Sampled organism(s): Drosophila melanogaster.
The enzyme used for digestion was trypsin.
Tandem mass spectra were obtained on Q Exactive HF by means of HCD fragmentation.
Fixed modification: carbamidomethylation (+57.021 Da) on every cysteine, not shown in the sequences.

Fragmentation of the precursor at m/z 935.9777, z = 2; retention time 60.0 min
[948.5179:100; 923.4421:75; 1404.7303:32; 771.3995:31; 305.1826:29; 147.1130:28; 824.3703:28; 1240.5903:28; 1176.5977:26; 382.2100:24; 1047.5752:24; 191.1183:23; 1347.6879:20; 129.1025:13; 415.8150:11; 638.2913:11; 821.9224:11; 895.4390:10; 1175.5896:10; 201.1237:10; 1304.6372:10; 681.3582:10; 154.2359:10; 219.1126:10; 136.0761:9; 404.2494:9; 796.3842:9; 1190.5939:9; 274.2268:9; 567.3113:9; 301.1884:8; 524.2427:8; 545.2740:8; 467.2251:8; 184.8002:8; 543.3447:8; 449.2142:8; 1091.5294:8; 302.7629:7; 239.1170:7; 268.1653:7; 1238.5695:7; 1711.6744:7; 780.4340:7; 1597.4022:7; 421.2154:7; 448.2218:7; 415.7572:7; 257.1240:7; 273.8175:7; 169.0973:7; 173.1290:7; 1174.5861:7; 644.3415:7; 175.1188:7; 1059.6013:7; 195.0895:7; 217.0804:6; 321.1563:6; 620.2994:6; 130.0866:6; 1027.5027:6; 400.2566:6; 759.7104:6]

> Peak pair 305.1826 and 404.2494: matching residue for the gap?
Gap of 99.0668 observed, consistent with residue mass 99.0684 for valine (V).

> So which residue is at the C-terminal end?
Residue: lysine (K).

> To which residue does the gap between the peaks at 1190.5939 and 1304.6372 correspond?
They sit 114.0433 apart, and that matches asparagine (N) (residue mass 114.0429).

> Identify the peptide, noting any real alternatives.
DLTHGGGWVPAVNYVSAK
Certainty: firm, 99%

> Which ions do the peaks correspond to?
129.1025: y1-H2O | 130.0866: y1-NH3 | 136.0761: Imm-Y | 147.1130: y1 | 169.0973: PA internal | 195.0895: HG internal | 201.1237: a2 | 268.1653: VPA internal | 305.1826: y3 | 382.2100: PAVN internal | 404.2494: y4 | 448.2218: AVNY internal | 449.2142: b4-H2O | 467.2251: b4 | 524.2427: b5 | 545.2740: PAVNY internal | 567.3113: y5 | 638.2913: b7 | 644.3415: PAVNYV internal | 681.3582: y6 | 771.3995: y15²⁺ | 780.4340: y7 | 821.9224: y16²⁺ | 824.3703: b8 | 895.4390: a9 | 923.4421: b9 | 948.5179: y9 | 1047.5752: y10 | 1091.5294: b11 | 1190.5939: b12 | 1304.6372: b13 | 1404.7303: y14

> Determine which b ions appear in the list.
b4, b5, b7, b8, b9, b11, b12 and b13.

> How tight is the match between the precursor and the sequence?
Error in ppm: +1.9 (calculated m/z 935.9759).

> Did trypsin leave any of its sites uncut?
No site was missed.